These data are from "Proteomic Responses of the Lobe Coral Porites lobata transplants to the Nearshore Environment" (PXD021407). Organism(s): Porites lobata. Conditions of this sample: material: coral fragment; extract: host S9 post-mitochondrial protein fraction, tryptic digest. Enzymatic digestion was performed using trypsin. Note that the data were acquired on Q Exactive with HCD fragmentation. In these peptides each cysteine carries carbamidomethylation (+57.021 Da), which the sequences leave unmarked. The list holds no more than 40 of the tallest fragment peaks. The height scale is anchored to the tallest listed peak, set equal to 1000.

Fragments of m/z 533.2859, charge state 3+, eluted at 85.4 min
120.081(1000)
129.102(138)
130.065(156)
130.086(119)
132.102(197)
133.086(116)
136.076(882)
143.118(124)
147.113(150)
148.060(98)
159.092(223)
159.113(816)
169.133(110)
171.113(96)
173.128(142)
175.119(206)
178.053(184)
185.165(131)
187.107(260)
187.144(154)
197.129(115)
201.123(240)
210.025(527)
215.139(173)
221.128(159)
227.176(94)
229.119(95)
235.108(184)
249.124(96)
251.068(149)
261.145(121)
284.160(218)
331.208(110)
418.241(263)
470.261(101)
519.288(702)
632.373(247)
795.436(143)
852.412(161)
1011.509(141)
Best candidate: SVSTLVSEYLTSVGR 99%
Mods: none; Formula: C69H116N18O25; Calculated mass: 1596.8359 Da; Precursor error: -0.0 ppm; Bonds covered: 8 of 14; Protein match: alpha-L-fucosidase (PLOB_00014814, A0ABN8NJZ6); Organism: Porites lobata; Order taken from the database: S1-V2, S3-V6, S7-E8, V13-G14
Labelled peaks:
120.081(1000) = ?
129.102(138) = ?
130.065(156) = ?
130.086(119) = ?
132.102(197) = ?
133.086(116) = ?
136.076(882) = immonium Y
143.118(124) = ?
147.113(150) = ?
148.060(98) = ?
159.092(223) = ?
159.113(816) = a2
169.133(110) = ?
171.113(96) = ?
173.128(142) = ?
175.119(206) = y1
178.053(184) = ?
185.165(131) = ?
187.107(260) = b2
187.144(154) = internal-TL-28
197.129(115) = internal-TL-18
201.123(240) = ?
210.025(527) = ?
215.139(173) = internal-TL
221.128(159) = ?
227.176(94) = ?
229.119(95) = ?
235.108(184) = ?
249.124(96) = ?
251.068(149) = ?
261.145(121) = ?
284.160(218) = ?
331.208(110) = y3
418.241(263) = y4
470.261(101) = b5-18
519.288(702) = y5
632.373(247) = y6
795.436(143) = y7
852.412(161) = ?
1011.509(141) = y9